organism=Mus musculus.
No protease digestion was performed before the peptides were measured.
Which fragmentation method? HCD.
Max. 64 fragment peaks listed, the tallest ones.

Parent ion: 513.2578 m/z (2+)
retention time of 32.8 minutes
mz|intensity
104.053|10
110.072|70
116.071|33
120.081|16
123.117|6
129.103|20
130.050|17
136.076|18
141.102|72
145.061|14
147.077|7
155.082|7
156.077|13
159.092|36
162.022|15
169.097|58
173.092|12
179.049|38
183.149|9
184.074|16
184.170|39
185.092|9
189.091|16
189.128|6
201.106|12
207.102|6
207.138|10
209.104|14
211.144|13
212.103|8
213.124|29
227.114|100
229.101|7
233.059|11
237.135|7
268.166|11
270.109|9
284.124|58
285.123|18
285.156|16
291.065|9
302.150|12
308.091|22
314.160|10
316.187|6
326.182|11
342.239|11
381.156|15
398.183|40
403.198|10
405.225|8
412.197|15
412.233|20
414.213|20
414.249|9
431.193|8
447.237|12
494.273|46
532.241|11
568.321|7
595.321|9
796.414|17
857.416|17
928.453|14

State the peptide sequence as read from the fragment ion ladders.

Precursor m/z 513.2578 at 2+ works out to 1024.501 Da neutral mass.

Here is the y series, read from the C-terminus and starting from water plus a proton (19.018):
y2 227.114: +208.096 = possibly A + H
y3 326.182: +99.068 = V
y5 494.273: +168.091 = possibly A + P
y6 595.321: +101.048 = T
y8 857.416: +262.095 = possibly D + F, or M + M
y9 928.453: +71.037 = A
Whole peptide (MH+) minus the last y ion: 97.06 = P

Start at 1.007 (a proton) and follow the b series from the N-terminus:
b2 169.097: +168.090 = possibly A + P
b3 284.124: +115.027 = D
b4 431.193: +147.069 = F
b5 532.241: +101.048 = T

Together the steps give PADFT[168.091]V[208.096], with each open stretch written as its mass.

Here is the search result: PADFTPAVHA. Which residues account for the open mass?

168.091 = PA (calculated 168.090)
208.096 = HA (calculated 208.096)
Calculated mass 1024.498 Da; observed 1024.501 Da.

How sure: near certain
Marked peaks:
- Imm-H, 110.072
- Imm-F, 120.081
- a2, 141.102
- b2, 169.097
- y2-H2O, 209.104
- y2, 227.114
- PAV internal, 268.166
- b3, 284.124
- y3, 326.182
- a4, 403.198
- PAVH internal, 405.225
- b4, 431.193
- y5, 494.273
- b5, 532.241
- y6, 595.321
- y8, 857.416
- y9, 928.453